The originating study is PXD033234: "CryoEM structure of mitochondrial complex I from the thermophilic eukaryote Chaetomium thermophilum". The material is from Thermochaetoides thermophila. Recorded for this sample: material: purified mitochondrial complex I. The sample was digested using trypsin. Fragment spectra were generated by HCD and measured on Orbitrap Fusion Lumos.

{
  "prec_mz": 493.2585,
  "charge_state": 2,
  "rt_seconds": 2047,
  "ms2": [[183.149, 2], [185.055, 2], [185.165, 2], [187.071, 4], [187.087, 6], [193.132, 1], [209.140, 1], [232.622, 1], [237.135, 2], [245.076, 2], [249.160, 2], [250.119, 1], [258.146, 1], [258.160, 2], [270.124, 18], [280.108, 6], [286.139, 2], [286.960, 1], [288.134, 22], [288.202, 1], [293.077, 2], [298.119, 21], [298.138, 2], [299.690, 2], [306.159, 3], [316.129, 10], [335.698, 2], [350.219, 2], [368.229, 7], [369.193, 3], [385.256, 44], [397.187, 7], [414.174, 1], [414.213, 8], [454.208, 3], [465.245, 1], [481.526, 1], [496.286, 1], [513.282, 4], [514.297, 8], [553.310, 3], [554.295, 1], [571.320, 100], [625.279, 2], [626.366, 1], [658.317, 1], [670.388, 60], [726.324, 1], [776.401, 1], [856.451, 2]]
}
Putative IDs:
  EWVGEPLR [99%]
Molecular formula: C45H68N12O13; Precursor mass error: -0.4 ppm; Backbone bonds with an ion: 5 of 7; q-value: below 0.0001; Protein: Uncharacterized protein (CTHT_0040010, G0S8Q9); Location: 196-203; Observed mass: 984.502 Da
Labelled peaks: y5 = 571.320; y6 = 670.388; y3 = 385.256; a2 = 288.134; b2-18 = 298.119; b2 = 316.129; y4 = 514.297; y3-17 = 368.229; b3-18 = 397.187; internal-GE = 187.071; y5-18 = 553.310; b4-18 = 454.208; internal-VGE = 286.139; y6(2+) = 335.698; y5-17 = 554.295; y4-18 = 496.286; y2 = 288.202